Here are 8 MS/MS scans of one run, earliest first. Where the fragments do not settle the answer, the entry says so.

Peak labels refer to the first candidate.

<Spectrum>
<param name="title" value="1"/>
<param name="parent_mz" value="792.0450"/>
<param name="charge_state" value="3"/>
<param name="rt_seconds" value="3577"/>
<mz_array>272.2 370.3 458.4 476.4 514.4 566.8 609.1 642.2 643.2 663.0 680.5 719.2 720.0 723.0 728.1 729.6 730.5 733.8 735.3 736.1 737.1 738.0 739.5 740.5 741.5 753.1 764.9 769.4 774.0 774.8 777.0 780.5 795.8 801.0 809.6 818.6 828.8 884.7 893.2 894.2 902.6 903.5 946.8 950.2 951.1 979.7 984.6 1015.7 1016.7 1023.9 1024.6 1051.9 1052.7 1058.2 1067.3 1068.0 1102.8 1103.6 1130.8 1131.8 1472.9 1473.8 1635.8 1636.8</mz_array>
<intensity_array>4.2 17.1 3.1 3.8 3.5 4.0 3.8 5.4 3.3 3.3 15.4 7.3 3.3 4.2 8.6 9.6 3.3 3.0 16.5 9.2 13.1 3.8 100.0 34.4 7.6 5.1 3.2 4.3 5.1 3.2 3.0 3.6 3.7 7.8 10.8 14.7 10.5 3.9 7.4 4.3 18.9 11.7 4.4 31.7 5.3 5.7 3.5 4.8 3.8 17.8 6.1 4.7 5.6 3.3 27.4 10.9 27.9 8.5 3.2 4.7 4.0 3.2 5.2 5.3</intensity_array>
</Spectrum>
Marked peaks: 272.2 -> y2, 370.3 -> y6^2, 476.4 -> b5, 514.4 -> y4, 728.1 -> b14-H2O^2, 737.1 -> b14^2, 739.5 -> y6, 740.5 -> y6 isotope, 774.0 -> y13^2, 809.6 -> b15-H2O^2, 818.6 -> b15^2, 893.2 -> y15^2, 902.6 -> y7, 903.5 -> y7 isotope, 950.2 -> y16^2, 1015.7 -> y8, 1023.9 -> y17^2, 1067.3 -> y18^2, 1102.8 -> y19^2, 1130.8 -> y9, 1472.9 -> b14, 1473.8 -> b14 isotope, 1635.8 -> b15, 1636.8 -> b15 isotope
Potential peptides: {"GLASFNESSTDIDLYPQELPR + a sodium ion in place of a proton (+21.982 Da) (site open)": "90%"}
Organism: Trypanosoma brucei
Measured neutral mass: 2373.113 Da

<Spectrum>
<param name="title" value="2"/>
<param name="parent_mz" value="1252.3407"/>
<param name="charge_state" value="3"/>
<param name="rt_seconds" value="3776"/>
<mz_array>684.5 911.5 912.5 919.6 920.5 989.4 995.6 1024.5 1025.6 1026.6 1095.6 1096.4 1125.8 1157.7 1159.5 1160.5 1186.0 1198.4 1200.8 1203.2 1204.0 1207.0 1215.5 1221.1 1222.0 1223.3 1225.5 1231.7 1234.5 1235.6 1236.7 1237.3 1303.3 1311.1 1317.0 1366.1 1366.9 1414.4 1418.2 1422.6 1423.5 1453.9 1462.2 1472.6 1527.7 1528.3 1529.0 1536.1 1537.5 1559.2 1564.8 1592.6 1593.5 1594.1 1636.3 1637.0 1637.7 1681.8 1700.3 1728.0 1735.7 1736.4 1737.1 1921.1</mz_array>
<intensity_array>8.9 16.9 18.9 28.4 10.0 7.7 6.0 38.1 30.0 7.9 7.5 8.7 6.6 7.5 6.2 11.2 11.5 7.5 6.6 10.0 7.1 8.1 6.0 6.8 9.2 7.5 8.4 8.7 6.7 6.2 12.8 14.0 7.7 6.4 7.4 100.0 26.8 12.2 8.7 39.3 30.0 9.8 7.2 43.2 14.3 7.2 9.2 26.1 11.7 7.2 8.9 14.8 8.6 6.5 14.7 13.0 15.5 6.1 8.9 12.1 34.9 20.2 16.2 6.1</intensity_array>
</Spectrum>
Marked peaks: 684.5 -> b6, 911.5 -> b8, 919.6 -> y9, 920.5 -> y9 isotope, 995.6 -> y20^2, 1024.5 -> b9 or y30^3, 1095.6 -> y22^2, 1159.5 -> y23^2, 1203.2 -> y35^3, 1236.7 -> b11, 1311.1 -> b25^2, 1366.1 -> y27^2, 1418.2 -> b27^2, 1422.6 -> y28^2, 1453.9 -> b28^2, 1536.1 -> y30^2, 1564.8 -> b14, 1592.6 -> y31^2, 1636.3 -> y32^2, 1700.3 -> y33^2, 1735.7 -> y34^2, 1737.1 -> y18, 1921.1 -> b17
Potential peptides: {"FHAQSLQVLPDSIQSLRPVGTSASTVDAAAHALLPR selected as M+1": "98%"}
Modifications: none
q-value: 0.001
Organism: Trypanosoma brucei
Measured neutral mass: 3754.000 Da (M+1 peak)
Order taken from the database: Q7-V8, P10-D11, S12-I13, S15-L16, V19-T25, V26-D27, A29-R36

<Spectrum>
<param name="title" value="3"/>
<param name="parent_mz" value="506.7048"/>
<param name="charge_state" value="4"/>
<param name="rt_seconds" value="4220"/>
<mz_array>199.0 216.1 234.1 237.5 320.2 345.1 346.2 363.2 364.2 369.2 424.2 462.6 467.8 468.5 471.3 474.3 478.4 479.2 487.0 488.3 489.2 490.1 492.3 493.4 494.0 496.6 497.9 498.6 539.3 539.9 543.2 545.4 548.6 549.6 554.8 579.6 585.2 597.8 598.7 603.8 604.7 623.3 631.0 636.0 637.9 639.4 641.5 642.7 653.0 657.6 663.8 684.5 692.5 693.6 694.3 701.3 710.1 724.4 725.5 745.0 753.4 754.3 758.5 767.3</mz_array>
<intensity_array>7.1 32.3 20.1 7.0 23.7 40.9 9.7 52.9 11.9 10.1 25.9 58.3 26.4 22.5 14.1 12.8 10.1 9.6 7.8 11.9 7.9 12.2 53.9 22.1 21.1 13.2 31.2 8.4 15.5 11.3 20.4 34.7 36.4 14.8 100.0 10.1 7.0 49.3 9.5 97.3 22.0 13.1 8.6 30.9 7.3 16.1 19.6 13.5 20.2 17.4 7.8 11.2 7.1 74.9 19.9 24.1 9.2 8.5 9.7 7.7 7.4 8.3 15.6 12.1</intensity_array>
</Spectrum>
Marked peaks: nothing assigned
Potential peptides: no peptide assigned
Measured neutral mass: 2022.790 Da

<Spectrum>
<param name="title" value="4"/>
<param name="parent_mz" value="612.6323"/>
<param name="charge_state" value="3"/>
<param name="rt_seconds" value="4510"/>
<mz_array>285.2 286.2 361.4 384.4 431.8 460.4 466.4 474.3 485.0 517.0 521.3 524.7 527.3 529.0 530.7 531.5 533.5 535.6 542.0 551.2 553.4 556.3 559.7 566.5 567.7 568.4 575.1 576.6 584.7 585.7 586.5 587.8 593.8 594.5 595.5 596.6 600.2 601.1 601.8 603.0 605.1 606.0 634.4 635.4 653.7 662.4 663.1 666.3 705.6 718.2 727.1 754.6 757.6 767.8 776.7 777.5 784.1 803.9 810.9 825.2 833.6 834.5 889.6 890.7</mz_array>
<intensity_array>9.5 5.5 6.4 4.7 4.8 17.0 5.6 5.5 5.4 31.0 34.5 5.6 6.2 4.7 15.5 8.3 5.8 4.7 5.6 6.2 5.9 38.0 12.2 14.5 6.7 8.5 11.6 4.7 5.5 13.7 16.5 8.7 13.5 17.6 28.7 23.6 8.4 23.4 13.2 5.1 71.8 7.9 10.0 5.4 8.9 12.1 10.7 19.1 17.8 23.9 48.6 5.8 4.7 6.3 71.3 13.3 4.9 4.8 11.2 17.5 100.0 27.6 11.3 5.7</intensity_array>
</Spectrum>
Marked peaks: 285.2 -> b3, 361.4 -> y2, 384.4 -> b4, 521.3 -> y3, 566.5 -> b11^2, 634.4 -> y4, 635.4 -> y4 isotope, 662.4 -> y11^2, 666.3 -> b6, 705.6 -> y5, 727.1 -> y12^2, 776.7 -> y13^2 or y6, 833.6 -> y14^2, 889.6 -> y7, 890.7 -> y7 isotope
Potential peptides: {"GLNVEDPAILAALC(cam)WR with a calcium ion in place of two protons (+37.947 Da) (unlocalised)": "90%"}
Organism: Trypanosoma brucei
Measured neutral mass: 1834.875 Da

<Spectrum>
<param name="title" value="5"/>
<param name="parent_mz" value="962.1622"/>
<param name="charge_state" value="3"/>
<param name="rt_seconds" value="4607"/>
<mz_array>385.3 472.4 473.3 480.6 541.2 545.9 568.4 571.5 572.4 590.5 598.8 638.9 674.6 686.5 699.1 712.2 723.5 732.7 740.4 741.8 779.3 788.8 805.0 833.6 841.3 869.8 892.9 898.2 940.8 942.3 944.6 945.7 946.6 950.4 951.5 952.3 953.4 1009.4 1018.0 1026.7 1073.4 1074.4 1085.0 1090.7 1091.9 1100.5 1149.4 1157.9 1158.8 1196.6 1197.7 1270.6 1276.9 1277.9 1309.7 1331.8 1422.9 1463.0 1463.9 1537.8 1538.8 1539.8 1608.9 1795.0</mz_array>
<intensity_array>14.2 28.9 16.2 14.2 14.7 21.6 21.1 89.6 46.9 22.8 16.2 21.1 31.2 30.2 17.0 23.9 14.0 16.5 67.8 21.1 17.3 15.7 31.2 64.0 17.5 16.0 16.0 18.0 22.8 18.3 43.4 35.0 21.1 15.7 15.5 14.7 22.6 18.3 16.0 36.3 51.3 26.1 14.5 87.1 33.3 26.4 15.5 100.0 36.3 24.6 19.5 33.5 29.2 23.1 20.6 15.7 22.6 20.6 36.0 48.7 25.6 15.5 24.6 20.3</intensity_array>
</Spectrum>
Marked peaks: 385.3 -> y3, 472.4 -> y4, 545.9 -> y9^2, 568.4 -> b6, 571.5 -> y5, 598.8 -> b12^2, 638.9 -> y10^2 or y16-H2O^3, 674.6 -> y11^2, 686.5 -> y6, 712.2 -> b14^2, 723.5 -> b8-NH3, 740.4 -> b8, 788.8 -> y13^2, 805.0 -> b16^2, 833.6 -> y7, 898.2 -> b17^2, 1026.7 -> b19^2, 1073.4 -> y18^2, 1090.7 -> y9, 1091.9 -> y9 isotope, 1100.5 -> b20^2, 1157.9 -> b21^2, 1196.6 -> b12, 1197.7 -> b12 isotope, 1276.9 -> y10, 1277.9 -> y10 isotope, 1309.7 -> b13, 1422.9 -> b14, 1463.0 -> y12, 1537.8 -> b15, 1538.8 -> b15 isotope, 1608.9 -> b16, 1795.0 -> b17
Potential peptides: {"RGPSGLGN(deam)NVNELIDAWKEFDVSPLR": "95%"}
Modifications: deamidation on N8
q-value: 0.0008
Organism: Trypanosoma brucei
Measured neutral mass: 2883.465 Da
Order taken from the database: R1-L6, G7-N8, N9-E12, K18-E19, P24-R26

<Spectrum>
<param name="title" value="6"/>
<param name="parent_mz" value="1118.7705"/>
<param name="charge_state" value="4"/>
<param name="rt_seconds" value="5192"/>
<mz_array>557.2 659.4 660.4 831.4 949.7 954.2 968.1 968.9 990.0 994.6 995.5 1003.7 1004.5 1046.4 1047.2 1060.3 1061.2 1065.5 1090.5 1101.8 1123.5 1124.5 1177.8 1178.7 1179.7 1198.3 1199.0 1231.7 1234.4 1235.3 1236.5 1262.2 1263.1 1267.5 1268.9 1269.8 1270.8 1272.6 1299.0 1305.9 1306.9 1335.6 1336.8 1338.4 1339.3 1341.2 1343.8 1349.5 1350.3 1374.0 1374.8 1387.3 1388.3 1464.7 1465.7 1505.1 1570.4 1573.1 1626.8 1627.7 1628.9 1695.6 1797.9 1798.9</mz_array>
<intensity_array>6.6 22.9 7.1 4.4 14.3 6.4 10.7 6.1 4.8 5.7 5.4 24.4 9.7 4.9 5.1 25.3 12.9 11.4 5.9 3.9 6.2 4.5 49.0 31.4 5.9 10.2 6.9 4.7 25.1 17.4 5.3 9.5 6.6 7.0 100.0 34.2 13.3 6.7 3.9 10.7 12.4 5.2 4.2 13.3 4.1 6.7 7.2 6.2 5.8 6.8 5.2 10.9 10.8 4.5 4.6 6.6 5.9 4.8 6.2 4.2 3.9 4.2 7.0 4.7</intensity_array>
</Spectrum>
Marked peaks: 557.2 -> b5, 659.4 -> y5, 660.4 -> y5 isotope, 831.4 -> y7, 949.7 -> b24^3 or y16^2, 968.1 -> b16^2, 994.6 -> y8, 1003.7 -> b17^2 or y26^3, 1060.3 -> b18^2, 1123.5 -> y9, 1124.5 -> y9 isotope, 1177.8 -> y20^2, 1198.3 -> y30^3, 1234.4 -> y21^2, 1305.9 -> y33^3, 1335.6 -> y11, 1338.4 -> y23^2, 1387.3 -> y35^3, 1464.7 -> b12, 1465.7 -> b12 isotope, 1626.8 -> y14, 1797.9 -> b15, 1798.9 -> b15 isotope
Potential peptides: {"DVVNELPNPWYDYVAHALPFPDRDAGYPDEYGDLGQWR + a sodium ion in place of a proton (+21.982 Da) (site open)": "40%", "none of these": "60%"}
Measured neutral mass: 4471.053 Da

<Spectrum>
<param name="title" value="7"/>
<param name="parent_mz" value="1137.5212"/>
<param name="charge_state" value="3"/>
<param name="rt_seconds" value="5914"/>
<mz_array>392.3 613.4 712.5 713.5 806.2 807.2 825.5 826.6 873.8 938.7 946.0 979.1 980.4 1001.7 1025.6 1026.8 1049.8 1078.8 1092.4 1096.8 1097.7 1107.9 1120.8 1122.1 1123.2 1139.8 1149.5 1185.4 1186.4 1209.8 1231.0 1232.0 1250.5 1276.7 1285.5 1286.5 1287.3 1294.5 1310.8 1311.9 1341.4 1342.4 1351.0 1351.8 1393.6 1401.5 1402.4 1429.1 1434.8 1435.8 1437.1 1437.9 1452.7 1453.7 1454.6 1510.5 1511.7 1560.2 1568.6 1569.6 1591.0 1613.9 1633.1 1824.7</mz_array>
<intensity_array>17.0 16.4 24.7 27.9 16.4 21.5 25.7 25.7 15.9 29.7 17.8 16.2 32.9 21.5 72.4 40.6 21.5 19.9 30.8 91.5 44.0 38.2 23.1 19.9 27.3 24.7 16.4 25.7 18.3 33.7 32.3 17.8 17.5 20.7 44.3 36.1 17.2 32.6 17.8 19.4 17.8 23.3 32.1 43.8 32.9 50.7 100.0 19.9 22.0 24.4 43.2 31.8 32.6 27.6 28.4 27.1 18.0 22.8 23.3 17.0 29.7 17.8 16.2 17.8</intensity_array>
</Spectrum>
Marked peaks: 392.3 -> b3, 613.4 -> y5, 712.5 -> y6, 825.5 -> y7, 938.7 -> y8, 980.4 -> y17^2, 1025.6 -> y9, 1092.4 -> b18-H2O^2, 1096.8 -> y10, 1097.7 -> y10 isotope, 1122.1 -> y19^2, 1209.8 -> y11, 1294.5 -> y22^2, 1310.8 -> y12, 1341.4 -> b23-H2O^2, 1351.0 -> y23^2, 1401.5 -> y24^2, 1434.8 -> b12-H2O, 1437.1 -> y25^2, 1452.7 -> b12, 1453.7 -> b12 isotope, 1510.5 -> y26^2, 1568.6 -> b27^2, 1633.1 -> b28^2, 1824.7 -> b15
Potential peptides: {"C(cam)AC(cam)FATLQSEFDC(cam)PDFETLASLLVHTVEK + a sodium ion in place of a proton (+21.982 Da) (site open)": "90%"}
Organism: Trypanosoma brucei
Measured neutral mass: 3409.542 Da

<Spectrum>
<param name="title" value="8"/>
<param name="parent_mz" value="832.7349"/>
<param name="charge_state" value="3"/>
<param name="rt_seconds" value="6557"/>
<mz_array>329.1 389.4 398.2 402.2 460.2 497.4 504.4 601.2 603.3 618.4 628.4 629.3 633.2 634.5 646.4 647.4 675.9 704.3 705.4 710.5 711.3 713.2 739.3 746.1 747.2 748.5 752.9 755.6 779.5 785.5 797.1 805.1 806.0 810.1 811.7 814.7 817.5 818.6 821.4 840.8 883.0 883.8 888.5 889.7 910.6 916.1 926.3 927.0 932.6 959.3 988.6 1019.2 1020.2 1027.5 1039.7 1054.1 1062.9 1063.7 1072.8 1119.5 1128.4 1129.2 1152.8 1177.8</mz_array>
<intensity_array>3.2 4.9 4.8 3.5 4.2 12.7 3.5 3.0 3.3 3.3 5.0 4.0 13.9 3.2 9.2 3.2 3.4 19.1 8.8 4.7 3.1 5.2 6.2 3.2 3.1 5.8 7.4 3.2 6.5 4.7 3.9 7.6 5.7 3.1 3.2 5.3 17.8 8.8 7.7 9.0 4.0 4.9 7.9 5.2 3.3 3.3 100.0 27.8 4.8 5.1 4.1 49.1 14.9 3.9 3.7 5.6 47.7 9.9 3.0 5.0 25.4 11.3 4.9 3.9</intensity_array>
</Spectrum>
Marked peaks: 389.4 -> y3, 460.2 -> b5, 504.4 -> y4, 628.4 -> b6-H2O, 633.2 -> y5, 646.4 -> b6 or b12-H2O^2, 704.3 -> y6, 705.4 -> y6 isotope, 817.5 -> y7, 818.6 -> y7 isotope, 840.8 -> b16^2, 888.5 -> y8, 889.7 -> y8 isotope, 926.3 -> y17^2, 1019.2 -> y18^2, 1062.9 -> y19^2, 1128.4 -> y20^2, 1177.8 -> y21^2
Potential peptides: {"AAVMSWPLC(cam)EAADALALAEDLTR with a sodium ion in place of a proton (+21.982 Da) (unlocalised)": "90%"}
Organism: Trypanosoma brucei
Measured neutral mass: 2495.183 Da

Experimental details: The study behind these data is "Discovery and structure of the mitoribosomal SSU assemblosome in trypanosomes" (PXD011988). Organism: Trypanosoma brucei brucei TREU927. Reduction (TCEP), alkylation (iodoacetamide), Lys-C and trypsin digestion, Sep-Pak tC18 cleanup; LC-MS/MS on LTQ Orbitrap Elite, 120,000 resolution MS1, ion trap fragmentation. Recorded for this sample: strain: TREU927; material: affinity-purified mitoribosomal small subunit assembly intermediate. Digest: trypsin. Acquired on LTQ Orbitrap Elite. The fragment scans are low resolution (about ±0.5 m/z).